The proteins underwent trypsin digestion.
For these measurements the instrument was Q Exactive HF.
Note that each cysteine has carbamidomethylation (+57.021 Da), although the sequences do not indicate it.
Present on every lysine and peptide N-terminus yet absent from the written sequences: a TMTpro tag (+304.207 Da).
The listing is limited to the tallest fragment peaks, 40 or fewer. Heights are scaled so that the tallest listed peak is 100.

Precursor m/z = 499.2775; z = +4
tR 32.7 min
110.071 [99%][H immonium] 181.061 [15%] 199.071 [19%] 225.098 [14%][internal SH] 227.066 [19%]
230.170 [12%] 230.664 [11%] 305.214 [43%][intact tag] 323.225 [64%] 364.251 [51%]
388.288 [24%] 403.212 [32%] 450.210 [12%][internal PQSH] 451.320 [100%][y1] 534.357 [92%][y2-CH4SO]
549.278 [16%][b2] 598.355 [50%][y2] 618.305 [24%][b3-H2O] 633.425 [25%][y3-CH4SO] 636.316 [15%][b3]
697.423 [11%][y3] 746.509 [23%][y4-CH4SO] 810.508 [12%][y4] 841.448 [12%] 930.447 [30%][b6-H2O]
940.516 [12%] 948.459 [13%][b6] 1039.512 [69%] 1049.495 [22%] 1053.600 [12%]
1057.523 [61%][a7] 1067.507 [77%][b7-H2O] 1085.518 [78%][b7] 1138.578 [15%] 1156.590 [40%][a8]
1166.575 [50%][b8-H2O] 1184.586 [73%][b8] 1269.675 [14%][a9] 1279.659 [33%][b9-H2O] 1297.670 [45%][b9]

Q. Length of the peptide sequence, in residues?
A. Residue count: 12.

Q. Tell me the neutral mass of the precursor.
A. The m/z less the proton mass (1.00728), all multiplied by 4, is 1993.081 Da.

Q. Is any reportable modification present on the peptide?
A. Reportable modification: yes; oxidation on M11.

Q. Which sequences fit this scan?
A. EDSPQSHVLVM[Oxidation]K
Certainty: 0.99
Next best: none close

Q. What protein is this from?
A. Sodium/potassium-transporting ATPase subunit alpha-2 (Atp1a2, P06686), residues 494 to 505.

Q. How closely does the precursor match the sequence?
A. Calculation gives m/z 499.2773, hence an error of +0.5 ppm.

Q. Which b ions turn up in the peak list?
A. b2, b3, b6, b7, b8 and b9.